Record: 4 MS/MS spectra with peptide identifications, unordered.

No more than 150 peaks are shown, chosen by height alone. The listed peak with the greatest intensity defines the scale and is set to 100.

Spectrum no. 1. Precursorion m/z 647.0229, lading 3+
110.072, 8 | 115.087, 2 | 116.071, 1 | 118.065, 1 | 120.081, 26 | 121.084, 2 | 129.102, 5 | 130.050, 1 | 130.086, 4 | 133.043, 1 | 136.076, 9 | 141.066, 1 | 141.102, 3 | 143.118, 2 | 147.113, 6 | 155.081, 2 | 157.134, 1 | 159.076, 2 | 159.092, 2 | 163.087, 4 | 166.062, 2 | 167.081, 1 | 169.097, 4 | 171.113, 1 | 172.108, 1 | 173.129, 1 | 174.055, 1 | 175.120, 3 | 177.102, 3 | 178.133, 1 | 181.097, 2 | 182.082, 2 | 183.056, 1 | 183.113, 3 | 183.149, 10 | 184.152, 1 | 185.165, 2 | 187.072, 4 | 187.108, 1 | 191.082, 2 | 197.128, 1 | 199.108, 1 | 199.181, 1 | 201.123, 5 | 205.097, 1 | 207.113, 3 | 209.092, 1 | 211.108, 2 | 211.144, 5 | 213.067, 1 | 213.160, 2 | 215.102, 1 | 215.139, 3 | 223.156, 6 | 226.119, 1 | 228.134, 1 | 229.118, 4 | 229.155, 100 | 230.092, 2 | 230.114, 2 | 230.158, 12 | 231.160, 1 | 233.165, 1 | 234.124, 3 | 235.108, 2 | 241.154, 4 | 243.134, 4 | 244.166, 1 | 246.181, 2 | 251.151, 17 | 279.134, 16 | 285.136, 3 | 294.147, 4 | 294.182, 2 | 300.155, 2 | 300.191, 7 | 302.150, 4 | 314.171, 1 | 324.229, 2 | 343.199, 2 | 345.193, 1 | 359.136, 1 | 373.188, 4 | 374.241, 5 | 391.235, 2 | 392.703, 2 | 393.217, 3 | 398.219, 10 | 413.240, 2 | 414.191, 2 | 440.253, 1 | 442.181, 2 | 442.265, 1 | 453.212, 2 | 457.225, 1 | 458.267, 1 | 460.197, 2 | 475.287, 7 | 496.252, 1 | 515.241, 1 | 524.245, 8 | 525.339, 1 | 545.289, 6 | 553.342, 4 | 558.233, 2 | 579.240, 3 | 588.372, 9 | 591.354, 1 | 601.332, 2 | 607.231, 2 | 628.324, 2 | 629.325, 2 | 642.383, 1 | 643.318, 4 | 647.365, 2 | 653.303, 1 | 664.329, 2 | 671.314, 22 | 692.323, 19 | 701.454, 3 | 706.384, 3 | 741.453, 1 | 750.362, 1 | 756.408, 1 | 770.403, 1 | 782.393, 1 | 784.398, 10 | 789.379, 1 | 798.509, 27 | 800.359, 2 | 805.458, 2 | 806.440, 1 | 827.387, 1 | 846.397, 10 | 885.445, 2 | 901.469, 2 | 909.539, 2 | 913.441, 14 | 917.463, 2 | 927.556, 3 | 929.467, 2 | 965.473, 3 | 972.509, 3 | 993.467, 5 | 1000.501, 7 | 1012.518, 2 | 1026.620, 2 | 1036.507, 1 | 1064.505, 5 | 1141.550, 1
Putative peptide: HISDAFLEVEPILTGAVK
Probability: 99%
Mass error: +0.3 ppm; Intensity explained: 61%; Bond coverage: 15 of 17
Ions assigned:
147.11 y1
246.18 y2
374.24 y4
475.29 y5
588.37 y6
701.45 y7
798.51 y8
927.56 y9
1026.62 y10
601.33 y17^3
251.15 b2
453.21 b4
524.25 b5
671.31 b6
784.40 b7
392.70 b7^2
913.44 b8
457.23 b8^2
1012.52 b9
1141.55 b10
129.10 y1-18
130.09 y1-17
229.16 y2-17
300.19 y3-17
909.54 y9-18
653.30 b6-18
223.16 a2
496.25 a5
643.32 a6
756.41 a7
885.45 a8
141.07 internal TG-18
143.12 internal AV-28
159.08 internal TG
171.11 internal AV
173.13 internal IS-28
183.11 internal IS-18
183.15 internal PI-28
187.07 internal DA
197.13 internal LT-18
201.12 internal IS
211.11 internal EV-18
211.14 internal PI
215.14 internal LT
228.13 internal GAV
229.12 internal EV
230.11 internal TGA
243.13 internal LE
324.23 internal PIL
343.20 internal LTGA
110.07 immonium H
120.08 immonium F
121.08 immonium F+i
184.15 internal PI-28+i
230.16 y2-17+i
231.16 y2-17+2i

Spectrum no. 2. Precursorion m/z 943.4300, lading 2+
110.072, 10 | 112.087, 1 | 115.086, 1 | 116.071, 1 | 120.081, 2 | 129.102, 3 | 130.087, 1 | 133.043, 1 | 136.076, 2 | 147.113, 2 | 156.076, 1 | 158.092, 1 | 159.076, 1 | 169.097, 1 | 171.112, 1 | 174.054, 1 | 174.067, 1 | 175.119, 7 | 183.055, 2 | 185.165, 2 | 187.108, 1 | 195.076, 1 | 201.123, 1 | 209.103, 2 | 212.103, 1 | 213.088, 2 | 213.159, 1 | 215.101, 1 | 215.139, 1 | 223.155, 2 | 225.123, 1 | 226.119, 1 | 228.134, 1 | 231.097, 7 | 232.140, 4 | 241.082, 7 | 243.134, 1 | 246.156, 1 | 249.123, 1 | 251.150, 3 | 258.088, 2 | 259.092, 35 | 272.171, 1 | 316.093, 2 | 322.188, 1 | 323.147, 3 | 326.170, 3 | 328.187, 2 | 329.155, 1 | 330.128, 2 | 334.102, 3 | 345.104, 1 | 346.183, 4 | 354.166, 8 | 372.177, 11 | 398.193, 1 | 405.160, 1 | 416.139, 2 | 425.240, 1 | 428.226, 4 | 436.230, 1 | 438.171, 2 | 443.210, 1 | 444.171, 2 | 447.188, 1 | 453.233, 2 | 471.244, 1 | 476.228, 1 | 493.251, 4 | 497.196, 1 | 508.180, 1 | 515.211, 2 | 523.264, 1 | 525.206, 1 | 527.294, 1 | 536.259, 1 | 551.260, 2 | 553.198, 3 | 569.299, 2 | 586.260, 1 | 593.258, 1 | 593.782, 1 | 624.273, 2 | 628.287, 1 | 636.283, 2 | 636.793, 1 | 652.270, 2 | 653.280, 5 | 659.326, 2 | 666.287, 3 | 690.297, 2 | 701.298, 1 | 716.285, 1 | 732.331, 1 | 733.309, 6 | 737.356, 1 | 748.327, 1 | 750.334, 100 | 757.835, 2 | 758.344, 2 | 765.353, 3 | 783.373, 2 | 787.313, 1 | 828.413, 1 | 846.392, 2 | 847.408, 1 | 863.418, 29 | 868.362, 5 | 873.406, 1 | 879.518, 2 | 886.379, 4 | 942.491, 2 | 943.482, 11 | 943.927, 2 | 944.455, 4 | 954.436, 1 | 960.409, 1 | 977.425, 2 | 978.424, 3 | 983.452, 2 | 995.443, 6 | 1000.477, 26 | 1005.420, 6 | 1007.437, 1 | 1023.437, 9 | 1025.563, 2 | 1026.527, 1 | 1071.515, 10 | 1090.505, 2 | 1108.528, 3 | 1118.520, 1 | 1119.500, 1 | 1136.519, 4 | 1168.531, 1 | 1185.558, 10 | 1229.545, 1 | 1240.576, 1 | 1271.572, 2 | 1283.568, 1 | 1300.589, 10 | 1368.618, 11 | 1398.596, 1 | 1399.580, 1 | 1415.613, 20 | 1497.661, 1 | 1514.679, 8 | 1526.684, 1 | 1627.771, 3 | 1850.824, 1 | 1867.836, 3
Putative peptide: EEIVDDNAHLPC[Carbamidomethyl]FNGR
Probability: 99%
Mass error: +1.6 ppm; Intensity explained: 76%; Bond coverage: 14 of 15
Ions assigned:
175.12 y1
232.14 y2
346.18 y3
493.25 y4
653.28 y5
750.33 y6
863.42 y7
1000.48 y8
1071.52 y9
536.26 y9^2
1185.56 y10
1300.59 y11
1415.61 y12
1514.68 y13
1627.77 y14
259.09 b2
372.18 b3
471.24 b4
701.30 b6
886.38 b8
1023.44 b9
1136.52 b10
158.09 y1-17
329.16 y3-17
476.23 y4-17
733.31 y6-17
846.39 y7-17
983.45 y8-17
1168.53 y10-17
1283.57 y11-17
1398.60 y12-17
1497.66 y13-17
241.08 b2-18
354.17 b3-18
453.23 b4-18
868.36 b8-18
1005.42 b9-18
1118.52 b10-18
1119.50 b10-17
231.10 a2
995.44 a9
1108.53 a10
185.17 internal IV-28
187.11 internal VD-28
209.10 internal AH
213.16 internal IV
215.10 internal VD
215.14 internal EI-28
223.16 internal HL-28
225.12 internal EI-18
243.13 internal EI
251.15 internal HL
258.09 internal PC[Carbamidomethyl]
322.19 internal AHL
323.15 internal NAH
328.19 internal IVD
330.13 internal VDD
345.10 internal DDN
405.16 internal PC[Carbamidomethyl]F
416.14 internal DDNA
436.23 internal NAHL
438.17 internal DNAH
443.21 internal IVDD
444.17 internal VDDN
110.07 immonium H
112.09 immonium R-17
120.08 immonium F
133.04 immonium C(cam)

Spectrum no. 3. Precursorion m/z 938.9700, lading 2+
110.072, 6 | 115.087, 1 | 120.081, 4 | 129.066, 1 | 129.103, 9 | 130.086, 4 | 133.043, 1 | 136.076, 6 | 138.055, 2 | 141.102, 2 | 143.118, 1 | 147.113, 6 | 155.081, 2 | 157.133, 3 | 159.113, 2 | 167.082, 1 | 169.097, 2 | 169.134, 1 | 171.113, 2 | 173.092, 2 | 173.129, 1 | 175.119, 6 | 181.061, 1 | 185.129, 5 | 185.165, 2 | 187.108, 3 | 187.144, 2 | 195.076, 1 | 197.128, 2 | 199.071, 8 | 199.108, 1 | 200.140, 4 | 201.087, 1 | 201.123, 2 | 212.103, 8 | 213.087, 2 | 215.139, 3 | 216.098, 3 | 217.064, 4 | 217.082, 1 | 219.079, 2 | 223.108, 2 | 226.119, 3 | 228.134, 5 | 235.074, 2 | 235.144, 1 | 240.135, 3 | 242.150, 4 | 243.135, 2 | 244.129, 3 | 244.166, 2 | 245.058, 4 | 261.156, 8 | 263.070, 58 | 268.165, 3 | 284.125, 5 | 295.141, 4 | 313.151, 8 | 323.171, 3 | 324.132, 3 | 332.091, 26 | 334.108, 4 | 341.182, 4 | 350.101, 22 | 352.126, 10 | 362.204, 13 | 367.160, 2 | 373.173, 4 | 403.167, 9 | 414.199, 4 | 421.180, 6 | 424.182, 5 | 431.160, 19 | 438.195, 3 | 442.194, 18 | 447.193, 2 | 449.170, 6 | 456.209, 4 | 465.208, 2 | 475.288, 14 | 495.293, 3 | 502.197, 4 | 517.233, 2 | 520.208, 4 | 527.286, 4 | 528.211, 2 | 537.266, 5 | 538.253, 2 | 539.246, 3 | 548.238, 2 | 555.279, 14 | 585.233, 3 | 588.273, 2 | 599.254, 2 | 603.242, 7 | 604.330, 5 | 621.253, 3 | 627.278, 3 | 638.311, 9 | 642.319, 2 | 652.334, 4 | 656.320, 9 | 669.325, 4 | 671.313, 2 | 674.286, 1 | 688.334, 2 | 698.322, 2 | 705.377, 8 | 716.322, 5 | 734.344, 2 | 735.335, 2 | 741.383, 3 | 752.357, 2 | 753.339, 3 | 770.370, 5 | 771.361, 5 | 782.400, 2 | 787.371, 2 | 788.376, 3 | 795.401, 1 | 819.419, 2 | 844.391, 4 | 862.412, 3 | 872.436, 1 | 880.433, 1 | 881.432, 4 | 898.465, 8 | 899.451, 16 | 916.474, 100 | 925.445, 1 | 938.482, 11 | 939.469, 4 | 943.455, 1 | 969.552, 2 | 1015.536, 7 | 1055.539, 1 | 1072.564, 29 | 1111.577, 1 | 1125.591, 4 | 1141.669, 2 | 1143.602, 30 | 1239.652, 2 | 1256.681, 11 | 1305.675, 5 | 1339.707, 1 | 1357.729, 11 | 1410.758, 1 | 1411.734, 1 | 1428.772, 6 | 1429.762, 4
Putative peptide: M[Oxidation]DSVATLAGVPNTELTNK
Probability: 99%
Mass error: +0.3 ppm; Intensity explained: 70%; Bond coverage: 16 of 17; Source protein: Probable elongation factor 1-delta isoform X1 (LOC118279562, A0A2H1WYK3)
Ions assigned:
147.11 y1
261.16 y2
362.20 y3
475.29 y4
604.33 y5
705.38 y6
819.42 y7
916.47 y8
1015.54 y9
1072.56 y10
1143.60 y11
1256.68 y12
1357.73 y13
1428.77 y14
263.07 b2
350.10 b3
449.17 b4
520.21 b5
621.25 b6
734.34 b7
129.10 y1-18
130.09 y1-17
244.13 y2-17
898.47 y8-18
899.45 y8-17
1055.54 y10-17
1125.59 y11-18
1239.65 y12-17
1410.76 y14-18
1411.73 y14-17
199.07 b2-64
245.06 b2-18
332.09 b3-18
431.16 b4-18
456.21 b5-64
502.20 b5-18
603.24 b6-18
716.32 b7-18
741.38 b8-64
787.37 b8-18
844.39 b9-18
943.46 b10-18
235.07 a2
129.07 internal AG
143.12 internal VA-28
155.08 internal AT-18
157.13 internal LA-28
159.11 internal SV-28
169.10 internal SV-18
169.13 internal VP-28
171.11 internal VA
173.09 internal AT
185.13 internal LA
187.11 internal SV
187.14 internal TL-28
197.13 internal VP
212.10 internal PN
215.14 internal TL
216.10 internal NT
228.13 internal AGV
242.15 internal LAG
243.14 internal EL
295.14 internal PNT-18
313.15 internal PNT
373.17 internal DSVA
442.19 internal PNTE
555.28 internal PNTEL

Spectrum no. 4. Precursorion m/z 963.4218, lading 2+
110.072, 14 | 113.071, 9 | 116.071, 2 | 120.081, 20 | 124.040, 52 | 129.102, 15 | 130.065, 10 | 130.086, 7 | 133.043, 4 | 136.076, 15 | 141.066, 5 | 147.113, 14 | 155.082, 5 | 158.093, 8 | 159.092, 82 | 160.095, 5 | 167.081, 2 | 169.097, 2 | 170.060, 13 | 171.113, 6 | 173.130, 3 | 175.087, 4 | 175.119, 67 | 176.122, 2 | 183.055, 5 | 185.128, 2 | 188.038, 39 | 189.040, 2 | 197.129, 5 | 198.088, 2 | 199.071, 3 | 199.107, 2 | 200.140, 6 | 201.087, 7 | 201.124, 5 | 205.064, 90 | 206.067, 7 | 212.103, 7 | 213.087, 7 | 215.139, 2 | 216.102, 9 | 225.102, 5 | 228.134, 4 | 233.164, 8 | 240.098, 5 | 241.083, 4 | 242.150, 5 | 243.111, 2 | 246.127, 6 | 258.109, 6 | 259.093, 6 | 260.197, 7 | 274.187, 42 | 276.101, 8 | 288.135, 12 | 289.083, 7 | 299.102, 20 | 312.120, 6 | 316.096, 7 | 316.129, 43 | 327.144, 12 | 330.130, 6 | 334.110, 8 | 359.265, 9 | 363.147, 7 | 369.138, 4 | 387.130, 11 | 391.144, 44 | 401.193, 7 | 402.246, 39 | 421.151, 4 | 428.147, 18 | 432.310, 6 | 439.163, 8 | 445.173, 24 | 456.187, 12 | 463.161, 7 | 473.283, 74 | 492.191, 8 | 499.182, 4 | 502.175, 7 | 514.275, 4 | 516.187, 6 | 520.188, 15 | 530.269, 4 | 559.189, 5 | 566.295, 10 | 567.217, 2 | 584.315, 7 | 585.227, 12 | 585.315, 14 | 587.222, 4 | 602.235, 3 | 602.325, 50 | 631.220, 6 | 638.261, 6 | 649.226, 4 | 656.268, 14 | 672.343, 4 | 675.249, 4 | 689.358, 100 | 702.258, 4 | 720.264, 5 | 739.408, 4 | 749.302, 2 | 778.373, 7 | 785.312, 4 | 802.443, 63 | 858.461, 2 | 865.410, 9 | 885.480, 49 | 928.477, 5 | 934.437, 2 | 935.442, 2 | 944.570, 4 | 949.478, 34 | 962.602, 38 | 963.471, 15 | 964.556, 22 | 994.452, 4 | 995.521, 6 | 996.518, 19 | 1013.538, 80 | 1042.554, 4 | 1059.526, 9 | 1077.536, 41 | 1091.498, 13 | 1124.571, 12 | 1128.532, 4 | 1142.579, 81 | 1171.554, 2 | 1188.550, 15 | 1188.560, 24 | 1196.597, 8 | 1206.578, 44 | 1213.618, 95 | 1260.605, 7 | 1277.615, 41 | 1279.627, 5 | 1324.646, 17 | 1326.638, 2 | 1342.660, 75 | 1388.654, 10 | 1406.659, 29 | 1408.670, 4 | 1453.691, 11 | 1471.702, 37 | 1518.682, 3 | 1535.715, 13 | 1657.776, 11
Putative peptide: GM[Oxidation]WEEAEQM[Oxidation]LSEAQVR
Probability: 99%
Mass error: -0.2 ppm; Intensity explained: 69%; Bond coverage: 14 of 15
Ions assigned:
175.12 y1
274.19 y2
402.25 y3
473.28 y4
602.33 y5
689.36 y6
802.44 y7
949.48 y8
1077.54 y9
1206.58 y10
1277.62 y11
1406.66 y12
1535.72 y13
205.06 b2
391.14 b3
520.19 b4
649.23 b5
720.26 b6
158.09 y1-17
584.32 y5-18
885.48 y8-64
1013.54 y9-64
1059.53 y9-18
530.27 y9-18^2
1142.58 y10-64
1188.56 y10-18
1213.62 y11-64
1342.66 y12-64
1388.65 y12-18
1471.70 y13-64
1518.68 y13-17
1657.78 y14-64
141.07 b2-64
327.14 b3-64
456.19 b4-64
502.18 b4-18
585.23 b5-64
631.22 b5-18
656.27 b6-64
702.26 b6-18
785.31 b7-64
363.15 a3
492.19 a4
173.13 internal LS-28
200.14 internal QV-28
201.09 internal EA
201.12 internal LS
228.13 internal QV
240.10 internal EQ-18
241.08 internal EE-18
258.11 internal EQ
259.09 internal EE
276.10 internal QM[Oxidation]
288.14 internal WE-28
312.12 internal EEA-18
316.13 internal WE
330.13 internal EEA
445.17 internal WEE
159.09 immonium W
160.10 immonium W+i
176.12 y1+i
206.07 b2+i

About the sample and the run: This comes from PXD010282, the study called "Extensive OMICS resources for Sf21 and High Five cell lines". The study covers Spodoptera frugiperda and Trichoplusia ni. The digesting enzyme was trypsin. Where isotope peaks gave a fragment's charge, it was converted to its singly charged m/z.